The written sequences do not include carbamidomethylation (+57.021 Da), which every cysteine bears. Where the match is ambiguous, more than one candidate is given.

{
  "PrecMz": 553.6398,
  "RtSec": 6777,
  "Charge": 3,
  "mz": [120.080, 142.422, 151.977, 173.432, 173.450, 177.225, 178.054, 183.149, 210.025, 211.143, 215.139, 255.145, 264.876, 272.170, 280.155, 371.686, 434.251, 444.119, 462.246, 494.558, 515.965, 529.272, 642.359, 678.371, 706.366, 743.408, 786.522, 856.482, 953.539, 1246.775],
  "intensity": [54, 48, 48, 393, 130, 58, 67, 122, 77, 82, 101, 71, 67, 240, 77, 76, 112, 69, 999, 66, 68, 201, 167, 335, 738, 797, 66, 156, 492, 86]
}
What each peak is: 120.08 imm(F), 183.15 internal PI-CO, 211.14 internal PI, 215.14 internal IT, 255.15 y2-NH3, 272.17 y2, 280.16 b5++, 434.25 a4, 462.25 b4, 529.27 y4, 642.36 y5, 678.37 a6, 706.37 b6, 743.41 y6, 856.48 y7, 953.54 y8
Best hit: RSAFPFPITLQEPR
Assignment confidence: 0.99
Close rivals: none
Mods: none | Explained intensity: 78% | Bond coverage: 8 of 13 | Neutral mass: 1657.898 Da

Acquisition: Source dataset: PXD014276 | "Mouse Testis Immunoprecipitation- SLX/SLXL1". Biological source: Mus musculus. Sample conditions: material: testis lysate; treatment: SLX/SLXL1 antibody immunoprecipitation. Protein digestion was performed with trypsin. Fragmentation technique: HCD.